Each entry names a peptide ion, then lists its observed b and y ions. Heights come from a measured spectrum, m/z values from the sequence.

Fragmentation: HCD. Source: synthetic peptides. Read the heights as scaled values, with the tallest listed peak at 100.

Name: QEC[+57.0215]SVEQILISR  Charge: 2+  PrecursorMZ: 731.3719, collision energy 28
mz 175.119 | height 26 | ann y1; mz 258.108 | height 51 | ann b2
mz 262.151 | height 87 | ann y2; mz 375.235 | height 50 | ann y3
mz 418.139 | height 16 | ann b3; mz 488.319 | height 81 | ann y4
mz 505.171 | height 4 | ann b4; mz 601.403 | height 35 | ann y5
mz 602.821 | height 5 | ann y10++; mz 729.462 | height 43 | ann y6
mz 858.504 | height 100 | ann y7; mz 1044.605 | height 26 | ann y9
mz 1204.635 | height 22 | ann y10

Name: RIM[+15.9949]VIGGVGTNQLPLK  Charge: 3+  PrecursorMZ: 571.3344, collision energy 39
mz 147.113 | height 39 | ann y1; mz 209.118 | height 17 | ann b3++
mz 260.197 | height 18 | ann y2; mz 270.192 | height 7 | ann b2
mz 315.194 | height 5 | ann b5++; mz 343.705 | height 9 | ann b6++
mz 357.250 | height 100 | ann y3; mz 372.215 | height 2 | ann b7++
mz 417.228 | height 37 | ann b3; mz 470.334 | height 20 | ann y4
mz 516.296 | height 53 | ann b4; mz 557.805 | height 1 | ann b11++
mz 598.392 | height 5 | ann y5; mz 621.835 | height 1 | ann b12++
mz 629.380 | height 16 | ann b5; mz 678.377 | height 2 | ann b13++
mz 686.402 | height 10 | ann b6; mz 712.435 | height 16 | ann y6
mz 743.423 | height 90 | ann b7; mz 813.483 | height 7 | ann y7
mz 842.492 | height 12 | ann b8; mz 870.504 | height 25 | ann y8
mz 899.513 | height 6 | ann b9; mz 969.573 | height 2 | ann y9
mz 1000.561 | height 2 | ann b10; mz 1083.616 | height 4 | ann y11
mz 1114.604 | height 2 | ann b11

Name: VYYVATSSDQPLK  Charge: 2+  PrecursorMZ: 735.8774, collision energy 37
mz 147.113 | height 14 | ann y1; mz 260.197 | height 9 | ann y2
mz 263.139 | height 100 | ann b2; mz 357.250 | height 65 | ann y3
mz 426.202 | height 27 | ann b3; mz 485.308 | height 10 | ann y4
mz 600.335 | height 5 | ann y5; mz 687.367 | height 8 | ann y6
mz 774.399 | height 12 | ann y7; mz 875.447 | height 18 | ann y8
mz 946.484 | height 31 | ann y9; mz 1045.552 | height 12 | ann y10
mz 1208.616 | height 6 | ann y11